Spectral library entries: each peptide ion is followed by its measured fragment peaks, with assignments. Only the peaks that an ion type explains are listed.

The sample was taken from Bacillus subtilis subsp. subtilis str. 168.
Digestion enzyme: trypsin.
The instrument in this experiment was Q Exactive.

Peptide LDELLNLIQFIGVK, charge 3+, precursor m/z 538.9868
101.071 99 Q immonium
120.081 180 F immonium
129.102 232 y1-H2O
130.086 142 y1-NH3
147.113 252 y1
199.180 132 LL-CO internal
200.139 81 LN-CO internal
201.123 146 a2
215.140 58 EL-CO internal
227.176 77 LL internal
228.135 224 LN internal
229.119 323 b2
242.150 108 IQ internal
243.133 110 EL internal
245.078 218 DE internal
246.180 80 y2
248.140 58 QF-CO internal
276.134 132 QF internal
303.203 560 y3
318.181 100 FIG internal
330.165 41 a3
340.152 41 b3-H2O
341.216 133 LLN internal
358.161 668 b3
389.217 81 IQF internal
416.285 277 y4
443.249 96 a4
446.241 50 QFIG internal
453.237 65 b4-H2O
454.301 60 LLNL internal
471.246 428 b4
563.354 396 y5
584.327 111 b5
674.388 557 y6-NH3
681.343 89 b6-NH3
691.416 999 y6
698.375 353 b6
794.430 69 b7-NH3
804.498 360 y7
811.457 173 b7
Estimated confidence: very high